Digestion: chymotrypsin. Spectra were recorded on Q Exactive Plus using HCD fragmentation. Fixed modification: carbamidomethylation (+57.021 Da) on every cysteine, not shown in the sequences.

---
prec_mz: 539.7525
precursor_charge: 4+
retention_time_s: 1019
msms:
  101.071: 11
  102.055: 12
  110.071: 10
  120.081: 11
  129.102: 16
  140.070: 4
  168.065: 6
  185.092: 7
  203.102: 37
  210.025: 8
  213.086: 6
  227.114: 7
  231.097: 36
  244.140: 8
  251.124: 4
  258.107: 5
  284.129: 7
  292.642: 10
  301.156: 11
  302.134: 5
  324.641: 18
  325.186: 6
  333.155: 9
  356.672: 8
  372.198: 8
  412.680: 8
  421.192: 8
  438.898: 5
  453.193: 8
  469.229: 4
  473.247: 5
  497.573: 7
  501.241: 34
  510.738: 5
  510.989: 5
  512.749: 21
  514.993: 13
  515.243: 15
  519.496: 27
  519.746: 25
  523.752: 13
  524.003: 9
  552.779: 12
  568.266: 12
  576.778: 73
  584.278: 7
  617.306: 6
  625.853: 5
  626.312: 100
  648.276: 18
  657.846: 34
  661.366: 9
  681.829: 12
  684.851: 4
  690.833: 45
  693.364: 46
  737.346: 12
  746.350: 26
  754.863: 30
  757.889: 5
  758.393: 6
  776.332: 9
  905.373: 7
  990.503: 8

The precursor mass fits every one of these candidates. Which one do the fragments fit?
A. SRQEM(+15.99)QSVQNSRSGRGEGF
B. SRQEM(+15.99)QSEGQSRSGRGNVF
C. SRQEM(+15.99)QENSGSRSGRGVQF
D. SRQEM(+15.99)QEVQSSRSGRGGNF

Answer: D
The b and y ions that match come to 9 for A, 9 for B, 12 for C and 15 for D.

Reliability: firm, 99%
Identified fragments:
626.312	y12++
576.778	y11++
690.833	y13++
501.241	b4+
754.863	y14++
746.350	y14-NH3++
512.749	y10++
324.641	b5++
648.276	b5+
523.752	p-CH4SO++++
681.829	y13-H2O++
568.266	y11-NH3++
102.055	immonium E
120.081	immonium F
101.071	immonium Q
776.332	b6+
524.003	p-CH4SO++++ isotope
372.198	b3+
244.140	b2+
453.193	b7++
584.278	b5-CH4SO+
905.373	b7+
227.114	b2-NH3+
617.306	y12-H2O++
473.247	a4+
258.107	internal-QE
251.124	b4++
469.229	y9++